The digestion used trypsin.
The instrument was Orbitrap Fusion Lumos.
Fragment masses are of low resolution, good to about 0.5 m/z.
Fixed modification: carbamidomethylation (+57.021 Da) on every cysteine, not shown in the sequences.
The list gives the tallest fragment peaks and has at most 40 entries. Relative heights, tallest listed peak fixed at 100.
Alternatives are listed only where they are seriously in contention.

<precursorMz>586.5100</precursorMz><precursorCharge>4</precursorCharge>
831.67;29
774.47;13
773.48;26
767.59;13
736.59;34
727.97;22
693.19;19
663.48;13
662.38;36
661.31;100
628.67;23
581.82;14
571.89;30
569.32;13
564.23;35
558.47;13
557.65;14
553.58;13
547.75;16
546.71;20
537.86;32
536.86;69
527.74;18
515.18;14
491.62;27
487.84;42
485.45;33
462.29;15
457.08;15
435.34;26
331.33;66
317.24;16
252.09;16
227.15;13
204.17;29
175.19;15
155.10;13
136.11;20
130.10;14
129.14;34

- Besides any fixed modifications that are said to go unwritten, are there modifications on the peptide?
  Yes. The peptide carries the following: phosphorylation on S5.

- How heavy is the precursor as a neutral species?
  Computed: 2342.011 Da. Method: (m/z − 1.00728) × 4.

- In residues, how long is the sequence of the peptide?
  Residues: 18.

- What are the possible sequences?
  YKDES(+79.97)DREHLESLPEMER (confidence 85%); else YKDESDREHLES(+79.97)LPEMER (confidence 10%)
The doubt is over which residue is modified.

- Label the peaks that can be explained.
  136.11 = Imm-Y, 175.19 = y(1), 204.17 = b(3)(2+), 331.33 = y(5)(2+), 435.34 = y(3), 487.84 = b(7)(2+), 564.23 = y(4), 571.89 = b(9)-H3PO4(2+), 628.67 = b(10)-H3PO4(2+), 661.31 = y(5), 662.38 = y(5) 13C, 693.19 = b(11)-H3PO4(2+), 736.59 = b(12)-H3PO4(2+)

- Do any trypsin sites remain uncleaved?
  2 skipped, after K2 and R7.

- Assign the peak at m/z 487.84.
  Assignment for m/z 487.84: b(7)(2+), i.e. the first 7 residues (YKDESDR), charge 2+.